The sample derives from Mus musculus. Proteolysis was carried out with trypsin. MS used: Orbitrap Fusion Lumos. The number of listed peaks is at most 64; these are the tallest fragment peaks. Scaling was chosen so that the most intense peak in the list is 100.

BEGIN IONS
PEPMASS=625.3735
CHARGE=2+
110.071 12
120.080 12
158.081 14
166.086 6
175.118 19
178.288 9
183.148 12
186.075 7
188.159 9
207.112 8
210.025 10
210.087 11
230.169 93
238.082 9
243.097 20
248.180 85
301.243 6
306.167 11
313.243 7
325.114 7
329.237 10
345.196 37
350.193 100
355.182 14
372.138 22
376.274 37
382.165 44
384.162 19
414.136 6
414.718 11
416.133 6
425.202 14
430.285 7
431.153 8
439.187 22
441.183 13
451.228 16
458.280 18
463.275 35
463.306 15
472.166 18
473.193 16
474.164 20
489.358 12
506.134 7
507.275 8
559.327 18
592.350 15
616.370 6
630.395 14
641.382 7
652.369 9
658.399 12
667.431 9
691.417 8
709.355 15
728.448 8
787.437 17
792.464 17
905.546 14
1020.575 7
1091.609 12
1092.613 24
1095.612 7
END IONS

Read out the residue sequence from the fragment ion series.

Precursor m/z 625.3735, charge 2+, neutral mass 1248.732 Da.

Reading from the C-terminal end, the y series starts at water plus a proton (19.018):
y1 376.274: +357.256 = K(+229.16)
y2 463.306: +87.032 = S
y3 592.350: +129.044 = E
y4 691.417: +99.067 = V
y5 792.464: +101.047 = T
y6 905.546: +113.082 = L/I
Going from the last y ion to the whole peptide (MH+): 344.19 = D with the terminal +229.16

b ladder, starting at 1.007 for a proton, read from the N-terminus:
b1 345.196: +344.189 = D with the terminal +229.16
b2 458.280: +113.084 = L/I
b3 559.327: +101.047 = T
b4 658.399: +99.072 = V
b5 787.437: +129.038 = E
Taking water and the last b ion from MH+ leaves 444.29 = possibly K(+229.16) + S

The matching sequence is (tmt)-DITVESK(tmt), which has a calculated mass of 1248.733 Da. The steps do not tell L from I, so the letters chosen there are not shown by the ladders.

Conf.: 99%
Explained peaks: 230.169 [cleaved tag]; 345.196 [b1]; 376.274 [y1]; 430.285 [a2]; 458.280 [b2]; 463.306 [y2]; 559.327 [b3]; 592.350 [y3]; 616.370 [p-H2O²⁺]; 658.399 [b4]; 691.417 [y4]; 787.437 [b5]; 792.464 [y5]; 905.546 [y6]